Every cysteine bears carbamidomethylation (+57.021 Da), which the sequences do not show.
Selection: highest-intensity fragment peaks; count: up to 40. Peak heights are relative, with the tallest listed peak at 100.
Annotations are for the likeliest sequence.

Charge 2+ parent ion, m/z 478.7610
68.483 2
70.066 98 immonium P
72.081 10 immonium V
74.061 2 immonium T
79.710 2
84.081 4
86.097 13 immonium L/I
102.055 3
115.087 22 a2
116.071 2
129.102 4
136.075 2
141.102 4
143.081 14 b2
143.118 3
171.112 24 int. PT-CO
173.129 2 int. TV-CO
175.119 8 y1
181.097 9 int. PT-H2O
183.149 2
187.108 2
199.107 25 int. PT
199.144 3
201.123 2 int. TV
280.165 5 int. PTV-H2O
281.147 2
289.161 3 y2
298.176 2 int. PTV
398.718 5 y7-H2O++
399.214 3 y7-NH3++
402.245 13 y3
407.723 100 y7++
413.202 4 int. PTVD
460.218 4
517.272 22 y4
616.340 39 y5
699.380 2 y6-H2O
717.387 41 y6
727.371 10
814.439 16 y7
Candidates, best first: {"AAPTVDLNR": "near certain, 99%"}
Modified residues: none
Elemental formula: C40H69N13O14
Precursor error: -1.3 ppm
Matched intensity: 91%
Source protein: Keratin, type I cuticular Ha1 (KRT31, Q15323)
Observed mass: 955.507 Da
Order taken from the database: none

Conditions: Source organism: Homo sapiens. Protease for the digest: trypsin. Tandem mass spectra were obtained on Q Exactive by means of HCD fragmentation.